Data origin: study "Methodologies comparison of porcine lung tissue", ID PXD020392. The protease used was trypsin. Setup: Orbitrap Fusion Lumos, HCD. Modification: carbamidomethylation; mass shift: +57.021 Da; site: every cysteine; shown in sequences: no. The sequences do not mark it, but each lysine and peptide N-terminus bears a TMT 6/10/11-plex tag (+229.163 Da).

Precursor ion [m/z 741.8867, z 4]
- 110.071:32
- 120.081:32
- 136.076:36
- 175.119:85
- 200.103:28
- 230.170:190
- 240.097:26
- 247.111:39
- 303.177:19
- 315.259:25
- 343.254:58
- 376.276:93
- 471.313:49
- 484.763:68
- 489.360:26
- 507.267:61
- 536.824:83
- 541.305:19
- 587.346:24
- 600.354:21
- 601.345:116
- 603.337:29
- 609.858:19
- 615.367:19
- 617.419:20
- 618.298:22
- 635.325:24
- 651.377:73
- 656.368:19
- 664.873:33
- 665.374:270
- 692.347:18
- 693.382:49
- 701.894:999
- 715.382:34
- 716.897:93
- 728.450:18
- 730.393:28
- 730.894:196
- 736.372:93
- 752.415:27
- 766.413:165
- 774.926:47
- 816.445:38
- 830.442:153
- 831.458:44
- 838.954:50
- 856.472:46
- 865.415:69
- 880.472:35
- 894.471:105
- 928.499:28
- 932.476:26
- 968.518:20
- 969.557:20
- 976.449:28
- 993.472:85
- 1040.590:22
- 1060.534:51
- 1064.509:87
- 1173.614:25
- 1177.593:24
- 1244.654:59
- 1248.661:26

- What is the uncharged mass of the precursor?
  Neutral mass = 4 × (m/z − 1.00728) = 2963.518 Da.

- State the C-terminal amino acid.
  Arginine [R].

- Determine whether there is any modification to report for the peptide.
  None to report.

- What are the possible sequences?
  LQEDKEQMAQQLAQETQGFQR - near certain

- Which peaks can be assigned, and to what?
  b7^2	665.374
b8^2	730.894
cleaved tag	230.170
b9^2	766.413
b10^2	830.442
b6^2	601.345
b11^2	894.471
y6	736.372
y9	1064.509
y1	175.119
y8	993.472
b5^2	536.824
y7	865.415
y4	507.267
b1	343.254
b2	471.313
b4	715.382
immonium F	120.081
internal-AQ	200.103
internal-QEDK	730.393
y8-NH3	976.449
a1	315.259
y10	1177.593
y5	635.325
y5-NH3	618.298
b3	600.354
y2	303.177
internal-KEQ	615.367
b7-H2O^2	656.368

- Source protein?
  Plectin (A0A8D0NHE9), residues 3108 to 3128; number of other genes with the same peptide: 25.

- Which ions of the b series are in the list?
  b1, b2, b3, b4, b5, b6, b7, b8, b9, b10 and b11.

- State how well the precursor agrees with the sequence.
  The mass error is 0.0 ppm, as the calculated m/z is 741.8867.